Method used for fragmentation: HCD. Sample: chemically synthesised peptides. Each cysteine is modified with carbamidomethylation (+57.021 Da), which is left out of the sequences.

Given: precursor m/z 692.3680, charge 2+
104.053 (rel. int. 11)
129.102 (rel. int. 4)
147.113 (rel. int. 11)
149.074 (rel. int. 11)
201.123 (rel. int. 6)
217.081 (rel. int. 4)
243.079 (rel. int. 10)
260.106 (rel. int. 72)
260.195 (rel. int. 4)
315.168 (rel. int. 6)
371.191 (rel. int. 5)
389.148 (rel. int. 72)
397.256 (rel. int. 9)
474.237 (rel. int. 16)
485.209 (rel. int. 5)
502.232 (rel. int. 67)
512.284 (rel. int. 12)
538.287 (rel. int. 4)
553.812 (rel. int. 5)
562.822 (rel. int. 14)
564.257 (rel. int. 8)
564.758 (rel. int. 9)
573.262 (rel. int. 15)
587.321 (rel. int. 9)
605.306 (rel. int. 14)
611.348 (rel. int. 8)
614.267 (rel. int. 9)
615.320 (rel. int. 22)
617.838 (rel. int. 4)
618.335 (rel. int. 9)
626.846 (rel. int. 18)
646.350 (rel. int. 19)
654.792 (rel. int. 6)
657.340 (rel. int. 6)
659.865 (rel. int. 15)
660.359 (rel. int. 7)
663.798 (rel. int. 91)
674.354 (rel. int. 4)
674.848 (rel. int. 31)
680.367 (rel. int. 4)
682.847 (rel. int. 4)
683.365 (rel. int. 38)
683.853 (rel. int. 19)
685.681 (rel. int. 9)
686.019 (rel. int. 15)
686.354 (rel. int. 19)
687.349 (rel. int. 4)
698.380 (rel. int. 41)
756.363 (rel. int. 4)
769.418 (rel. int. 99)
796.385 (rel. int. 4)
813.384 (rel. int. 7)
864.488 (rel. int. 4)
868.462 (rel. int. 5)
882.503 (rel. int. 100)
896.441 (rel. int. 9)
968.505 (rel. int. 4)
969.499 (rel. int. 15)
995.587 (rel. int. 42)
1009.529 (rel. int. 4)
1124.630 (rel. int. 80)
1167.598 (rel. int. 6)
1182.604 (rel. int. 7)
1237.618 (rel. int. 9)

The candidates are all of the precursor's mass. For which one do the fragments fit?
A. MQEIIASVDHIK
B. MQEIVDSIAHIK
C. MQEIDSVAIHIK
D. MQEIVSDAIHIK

Answer: A
The b and y ion matches total 18 for A, 12 for B, 12 for C and 12 for D.

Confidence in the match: 99%
Fragment matches: imm M at 104.053; y1-H2O at 129.102; y1 at 147.113; b2-NH3 at 243.079; b2 at 260.106; y2 at 260.195; int(QEI) at 371.191; b3 at 389.148; y3 at 397.256; a4 at 474.237; b4-NH3 at 485.209; b4 at 502.232; y4 at 512.284; y10-H2O++ at 553.812; y10++ at 562.822; a5 at 587.321; y5 at 611.348; b5 at 615.320; y11-H2O++ at 617.838; y11-NH3++ at 618.335; y11++ at 626.846; y6-H2O at 680.367; parent-H2O++ at 683.365; parent-NH3++ at 683.853; b6 at 686.354; y6 at 698.380; b7-NH3 at 756.363; y7 at 769.418; y8-H2O at 864.488; y8 at 882.503; y9 at 995.587; y10 at 1124.630; b11 at 1237.618